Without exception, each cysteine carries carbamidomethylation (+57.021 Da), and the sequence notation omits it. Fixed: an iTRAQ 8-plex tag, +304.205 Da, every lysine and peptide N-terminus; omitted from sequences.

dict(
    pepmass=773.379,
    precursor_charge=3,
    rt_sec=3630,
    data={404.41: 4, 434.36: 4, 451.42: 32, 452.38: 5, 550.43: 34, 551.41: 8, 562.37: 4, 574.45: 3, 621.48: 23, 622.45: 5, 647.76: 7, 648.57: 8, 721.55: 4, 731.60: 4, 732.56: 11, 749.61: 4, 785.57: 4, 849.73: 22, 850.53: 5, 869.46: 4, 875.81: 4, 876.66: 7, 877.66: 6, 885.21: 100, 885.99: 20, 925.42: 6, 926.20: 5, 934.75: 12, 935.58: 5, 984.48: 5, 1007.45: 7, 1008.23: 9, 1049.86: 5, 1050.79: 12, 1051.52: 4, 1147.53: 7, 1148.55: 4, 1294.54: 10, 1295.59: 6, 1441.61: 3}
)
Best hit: EQFCDYM(ox)FQQAVK, fairly confident
Mods: oxidation on M7 | Precursor neutral mass: 2317.115 Da | Order not shown by the fragments: E1-Q2, F3-C4
Explained peaks:
mz,ion
885.21,b11^2
550.43,y2
451.42,y1
621.48,y3
849.73,b10^2
934.75,b12^2
732.56,y4-NH3
1294.54,b7
551.41,y2+i
647.76,b7^2
1147.53,b6
1295.59,b7+i
925.42,b12-H2O^2
452.38,y1+i
984.48,b5
622.45,y3+i
731.60,y4-H2O
749.61,y4
785.57,b9^2
869.46,b4
562.37,b2
721.55,b8^2
1148.55,b6+i
1441.61,b8
574.45,b6^2

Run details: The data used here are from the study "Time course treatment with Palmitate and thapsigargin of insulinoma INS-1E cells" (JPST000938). Organism of origin: Rattus rattus. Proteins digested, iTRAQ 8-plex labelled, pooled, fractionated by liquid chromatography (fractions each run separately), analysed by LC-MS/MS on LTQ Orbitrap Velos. Conditions of this sample: material: INS-1E insulinoma cells; strain: INS-1E. The protease here was trypsin. The fragmentation method was CID, and the measurements were made on LTQ Orbitrap Velos. Fragment masses are of low resolution, good to about 0.5 m/z.